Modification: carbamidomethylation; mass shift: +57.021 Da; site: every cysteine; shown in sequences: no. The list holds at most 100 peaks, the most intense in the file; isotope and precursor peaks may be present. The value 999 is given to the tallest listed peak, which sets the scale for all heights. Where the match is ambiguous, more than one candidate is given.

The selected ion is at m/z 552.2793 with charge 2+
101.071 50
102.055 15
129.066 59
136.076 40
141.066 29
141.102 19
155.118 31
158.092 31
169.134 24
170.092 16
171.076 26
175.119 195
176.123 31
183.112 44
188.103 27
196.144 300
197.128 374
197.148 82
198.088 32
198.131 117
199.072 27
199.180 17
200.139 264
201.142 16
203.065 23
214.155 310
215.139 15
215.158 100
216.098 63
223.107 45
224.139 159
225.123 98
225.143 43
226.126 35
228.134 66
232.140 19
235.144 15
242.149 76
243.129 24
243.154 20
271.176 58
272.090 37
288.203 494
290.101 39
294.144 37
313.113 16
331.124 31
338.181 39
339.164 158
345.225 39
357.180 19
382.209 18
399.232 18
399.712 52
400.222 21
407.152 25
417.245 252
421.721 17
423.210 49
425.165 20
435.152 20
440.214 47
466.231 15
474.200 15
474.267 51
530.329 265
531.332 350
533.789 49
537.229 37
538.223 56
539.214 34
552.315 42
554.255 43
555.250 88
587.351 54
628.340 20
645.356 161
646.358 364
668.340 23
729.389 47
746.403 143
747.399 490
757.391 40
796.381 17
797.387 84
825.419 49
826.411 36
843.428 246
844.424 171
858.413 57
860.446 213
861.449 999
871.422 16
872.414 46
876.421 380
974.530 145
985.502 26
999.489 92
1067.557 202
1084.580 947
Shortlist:
* NIECIELGR - 90%
Explained intensity: 15% | Bonds covered: 7 of 8 | Observed mass: 1102.544 Da | Residues whose order the peaks leave open: N1-I2
Matched peaks:
mz,ion
175.12,y1
232.14,y2
345.23,y3
474.27,y4
587.35,y5
876.42,y7
228.13,b2
357.18,b3
872.41,b7
158.09,y1-NH3
858.41,y7-H2O
339.16,b3-H2O
200.14,a2
844.42,a7
102.06,imm(E)
176.12,y1 isotope
201.14,a2 isotope

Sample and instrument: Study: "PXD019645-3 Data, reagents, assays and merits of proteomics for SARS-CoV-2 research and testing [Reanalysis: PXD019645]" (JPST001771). Cell lysates digested, peptides fractionated into many fractions (possibly stable isotope labelled), analysed by LC-MS/MS on an Orbitrap Fusion Lumos; reanalysed with MaxQuant. Conditions of this sample: material: cells. The proteins were cleaved with trypsin. Analysis was carried out on Orbitrap Fusion Lumos.